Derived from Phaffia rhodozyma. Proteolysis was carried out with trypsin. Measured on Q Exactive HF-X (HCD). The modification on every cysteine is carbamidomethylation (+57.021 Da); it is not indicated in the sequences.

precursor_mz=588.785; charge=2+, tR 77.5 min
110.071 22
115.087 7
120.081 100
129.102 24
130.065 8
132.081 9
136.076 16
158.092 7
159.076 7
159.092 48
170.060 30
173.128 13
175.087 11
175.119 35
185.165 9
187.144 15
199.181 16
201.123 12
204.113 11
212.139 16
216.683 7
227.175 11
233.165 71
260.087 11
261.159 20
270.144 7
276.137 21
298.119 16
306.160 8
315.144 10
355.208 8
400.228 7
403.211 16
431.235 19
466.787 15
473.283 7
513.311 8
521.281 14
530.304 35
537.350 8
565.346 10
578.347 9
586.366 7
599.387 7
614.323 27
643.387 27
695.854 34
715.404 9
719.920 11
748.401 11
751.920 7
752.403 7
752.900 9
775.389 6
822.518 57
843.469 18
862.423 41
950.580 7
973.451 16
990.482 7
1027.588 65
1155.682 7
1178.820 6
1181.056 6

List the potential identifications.
WQSSVWPMR
ID confidence: 99%

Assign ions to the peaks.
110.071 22 none
115.087 7 none
120.081 100 none
129.102 24 none
130.065 8 none
132.081 9 none
136.076 16 none
158.092 7 y1-NH3
159.076 7 none
159.092 48 imm(W)
170.060 30 none
173.128 13 none
175.087 11 none
175.119 35 y1
185.165 9 none
187.144 15 none
199.181 16 none
201.123 12 none
204.113 11 none
212.139 16 none
216.683 7 none
227.175 11 none
233.165 71 none
260.087 11 none
261.159 20 none
270.144 7 none
276.137 21 none
298.119 16 b2-NH3
306.160 8 y2
315.144 10 b2
355.208 8 none
400.228 7 none
403.211 16 y3
431.235 19 none
466.787 15 none
473.283 7 none
513.311 8 none
521.281 14 none
530.304 35 none
537.350 8 none
565.346 10 none
578.347 9 none
586.366 7 none
599.387 7 none
614.323 27 none
643.387 27 none
695.854 34 none
715.404 9 none
719.920 11 none
748.401 11 none
751.920 7 none
752.403 7 none
752.900 9 none
775.389 6 y6
822.518 57 none
843.469 18 none
862.423 41 y7
950.580 7 none
973.451 16 y8-NH3
990.482 7 y8
1027.588 65 none
1155.682 7 none
1178.820 6 none
1181.056 6 none
Likely interfering peptide: FLSLM(+15.99)KPTSVIVNAAR [z=3] - b2 261.159, y4 431.235, y5 530.304, y6 643.387, y10 1027.588, y11 1155.682